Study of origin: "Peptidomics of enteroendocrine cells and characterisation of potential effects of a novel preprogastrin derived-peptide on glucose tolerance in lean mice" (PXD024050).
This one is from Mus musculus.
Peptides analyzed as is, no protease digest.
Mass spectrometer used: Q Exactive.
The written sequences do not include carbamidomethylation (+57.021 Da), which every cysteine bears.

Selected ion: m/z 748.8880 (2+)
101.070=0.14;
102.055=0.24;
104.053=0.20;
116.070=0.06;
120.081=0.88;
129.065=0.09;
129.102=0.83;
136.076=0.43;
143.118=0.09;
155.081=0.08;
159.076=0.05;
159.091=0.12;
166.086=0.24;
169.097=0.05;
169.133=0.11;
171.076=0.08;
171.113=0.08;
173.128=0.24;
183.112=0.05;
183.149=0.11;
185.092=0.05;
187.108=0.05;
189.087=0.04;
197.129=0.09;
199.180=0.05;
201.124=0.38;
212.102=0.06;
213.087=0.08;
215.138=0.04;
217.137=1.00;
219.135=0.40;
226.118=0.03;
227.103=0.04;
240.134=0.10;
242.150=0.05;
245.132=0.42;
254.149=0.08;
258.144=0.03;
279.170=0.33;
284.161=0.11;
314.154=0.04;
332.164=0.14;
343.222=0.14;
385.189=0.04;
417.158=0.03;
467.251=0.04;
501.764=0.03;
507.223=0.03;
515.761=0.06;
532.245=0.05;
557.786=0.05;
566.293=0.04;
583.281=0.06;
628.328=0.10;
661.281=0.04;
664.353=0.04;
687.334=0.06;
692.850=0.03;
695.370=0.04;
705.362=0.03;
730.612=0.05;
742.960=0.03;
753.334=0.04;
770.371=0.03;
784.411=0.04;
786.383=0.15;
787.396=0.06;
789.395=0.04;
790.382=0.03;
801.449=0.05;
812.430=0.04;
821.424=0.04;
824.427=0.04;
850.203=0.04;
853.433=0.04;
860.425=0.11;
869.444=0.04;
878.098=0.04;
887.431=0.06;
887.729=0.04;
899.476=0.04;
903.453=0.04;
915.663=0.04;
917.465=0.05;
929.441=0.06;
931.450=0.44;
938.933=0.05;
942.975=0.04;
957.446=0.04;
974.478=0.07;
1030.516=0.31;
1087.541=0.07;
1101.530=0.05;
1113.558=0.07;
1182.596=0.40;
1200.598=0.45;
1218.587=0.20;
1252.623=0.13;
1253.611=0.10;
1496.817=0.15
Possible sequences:
1) MLSAEEKAAVTSLF (99%)
Modified residues: none | Precursor mass error: +1.5 ppm | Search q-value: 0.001 | Source protein: Hemoglobin fetal subunit beta (P02081) | Location: 1-14 | Taxon: Bos taurus | Observed mass: 1495.761 Da | Order taken from the database: M1-L2, A4-E5
Fragment matches:
mz,ion
102.055,imm(E)
104.053,imm(M)
120.081,imm(F)
143.118,internal AV-CO
159.076,internal SA
166.086,y1
171.076,internal TS-H2O
171.113,internal AV
173.128,internal LS-CO
183.112,internal LS-H2O
189.087,internal TS
201.124,internal LS
217.137,a2
240.134,internal EK-H2O
242.150,internal AAV
245.132,b2
258.144,internal EK
279.170,y2
314.154,b3-H2O
332.164,b3
385.189,b4-H2O
417.158,internal SAEE
467.251,y4
515.761,b10++
532.245,b5
557.786,b11-NH3++
566.293,b11++
661.281,b6
789.395,b7
860.425,b8
931.450,b9
1030.516,b10
1113.558,b11-H2O
1200.598,b12-H2O
1218.587,b12
1252.623,y12